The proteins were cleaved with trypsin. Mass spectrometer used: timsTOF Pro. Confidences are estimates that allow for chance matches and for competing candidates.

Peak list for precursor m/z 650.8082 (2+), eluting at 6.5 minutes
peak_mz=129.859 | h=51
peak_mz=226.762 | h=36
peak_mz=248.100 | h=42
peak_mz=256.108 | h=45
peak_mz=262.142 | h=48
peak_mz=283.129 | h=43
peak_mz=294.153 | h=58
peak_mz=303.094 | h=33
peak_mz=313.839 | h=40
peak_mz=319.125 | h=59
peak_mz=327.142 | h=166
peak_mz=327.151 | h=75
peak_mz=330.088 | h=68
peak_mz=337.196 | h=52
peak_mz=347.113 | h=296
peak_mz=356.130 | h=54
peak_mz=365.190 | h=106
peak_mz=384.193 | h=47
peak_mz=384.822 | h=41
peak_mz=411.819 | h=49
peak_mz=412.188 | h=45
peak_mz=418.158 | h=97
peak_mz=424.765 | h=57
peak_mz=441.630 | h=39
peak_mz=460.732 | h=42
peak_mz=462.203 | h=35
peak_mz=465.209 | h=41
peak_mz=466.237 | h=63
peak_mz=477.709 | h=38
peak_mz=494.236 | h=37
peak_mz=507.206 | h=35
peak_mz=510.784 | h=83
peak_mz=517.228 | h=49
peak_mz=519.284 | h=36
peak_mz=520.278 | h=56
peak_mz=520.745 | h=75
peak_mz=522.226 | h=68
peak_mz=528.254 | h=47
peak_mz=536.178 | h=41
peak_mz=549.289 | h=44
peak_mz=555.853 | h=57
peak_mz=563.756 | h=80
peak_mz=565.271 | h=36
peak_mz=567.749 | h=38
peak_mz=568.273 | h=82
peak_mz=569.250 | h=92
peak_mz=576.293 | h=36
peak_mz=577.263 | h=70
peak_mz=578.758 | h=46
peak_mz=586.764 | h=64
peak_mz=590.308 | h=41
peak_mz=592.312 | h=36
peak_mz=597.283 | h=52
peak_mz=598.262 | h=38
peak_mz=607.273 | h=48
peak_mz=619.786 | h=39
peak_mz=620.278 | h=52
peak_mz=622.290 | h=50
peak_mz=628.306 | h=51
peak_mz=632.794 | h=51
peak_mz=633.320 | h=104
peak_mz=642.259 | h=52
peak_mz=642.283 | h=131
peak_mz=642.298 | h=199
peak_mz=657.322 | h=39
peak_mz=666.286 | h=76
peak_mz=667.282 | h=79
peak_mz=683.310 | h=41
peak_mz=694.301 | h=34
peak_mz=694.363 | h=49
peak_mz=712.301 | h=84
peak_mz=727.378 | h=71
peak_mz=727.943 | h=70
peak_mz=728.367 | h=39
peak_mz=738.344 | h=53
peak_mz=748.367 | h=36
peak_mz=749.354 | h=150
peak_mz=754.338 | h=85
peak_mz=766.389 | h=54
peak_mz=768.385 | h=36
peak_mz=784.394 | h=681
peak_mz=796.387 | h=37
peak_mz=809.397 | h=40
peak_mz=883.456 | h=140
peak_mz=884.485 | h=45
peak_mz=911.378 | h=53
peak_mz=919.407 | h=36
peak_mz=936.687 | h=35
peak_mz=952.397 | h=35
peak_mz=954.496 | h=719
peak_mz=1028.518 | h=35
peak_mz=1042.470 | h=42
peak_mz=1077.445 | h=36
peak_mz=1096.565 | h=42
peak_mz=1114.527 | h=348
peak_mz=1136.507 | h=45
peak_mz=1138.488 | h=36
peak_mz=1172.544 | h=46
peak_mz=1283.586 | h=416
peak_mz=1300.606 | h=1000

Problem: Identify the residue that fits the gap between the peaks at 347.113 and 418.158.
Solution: The residue mass of alanine (A) is 71.037, which matches the gap of 71.045.

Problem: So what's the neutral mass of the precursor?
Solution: It comes to 1299.602 Da, via (m/z − 1.00728) × 2.

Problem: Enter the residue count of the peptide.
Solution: Its length is 11 residues.

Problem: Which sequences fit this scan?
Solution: WC(+57.02)AVGHAEKDK
Certainty: very high

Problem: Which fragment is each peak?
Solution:
1300.606	precursor
954.496	y9
784.394	y7
1114.527	y10
347.113	b2
642.298	precursor-NH3^2
883.456	y8
365.190	internal AVGH
418.158	b3
569.250	b10-NH3^2
727.378	y6
466.237	internal HAEK
319.125	a2
766.389	y7-H2O
911.378	b8
517.228	b4
262.142	y2
384.193	y7-NH3^2
1136.507	b10-H2O
590.308	y5
519.284	y4

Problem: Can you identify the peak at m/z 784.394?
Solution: The ion y7 gives the peak at m/z 784.394; it corresponds to the last 7 residues (GHAEKDK), charge 1+.

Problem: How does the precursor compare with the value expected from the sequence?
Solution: The theoretical value, m/z 650.8088, yields a relative error of -0.9 ppm.

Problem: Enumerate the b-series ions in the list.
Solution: b2, b3, b4 and b8.

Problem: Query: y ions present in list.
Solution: y2, y4, y5, y6, y7, y8, y9 and y10.